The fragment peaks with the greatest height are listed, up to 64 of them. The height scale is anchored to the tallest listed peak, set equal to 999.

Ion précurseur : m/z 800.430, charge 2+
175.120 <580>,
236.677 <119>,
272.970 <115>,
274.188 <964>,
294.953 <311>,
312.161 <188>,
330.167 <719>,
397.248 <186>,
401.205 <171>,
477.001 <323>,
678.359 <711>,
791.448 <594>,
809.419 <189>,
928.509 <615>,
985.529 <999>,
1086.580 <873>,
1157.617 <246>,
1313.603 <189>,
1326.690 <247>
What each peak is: y1 (175.120); y2 (274.188); y5 (678.359); y6 (791.448); y7 (928.509); y8 (985.529); y9 (1086.580); y10 (1157.617); b3 (330.167); b8 (809.419); b12 (1326.690); b3-H2O (312.161); internal DTLA (401.205)
Likeliest peptide: LDTLATGHLFQEVR [very strong, 99%]
Modifications: none | Formula: C71H114N20O22 | Explained intensity: 85% | Cleavages seen: 9 of 13 | Source protein: SNF-related serine/threonine-protein kinase (SNRK, Q9NRH2) | Position in protein: 52-65 | Protein's organism: Homo sapiens | Stretches of unproven order: L1-T3, F10-E12

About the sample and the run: Taxon: Homo sapiens. enzyme=trypsin. Precursors were fragmented using HCD.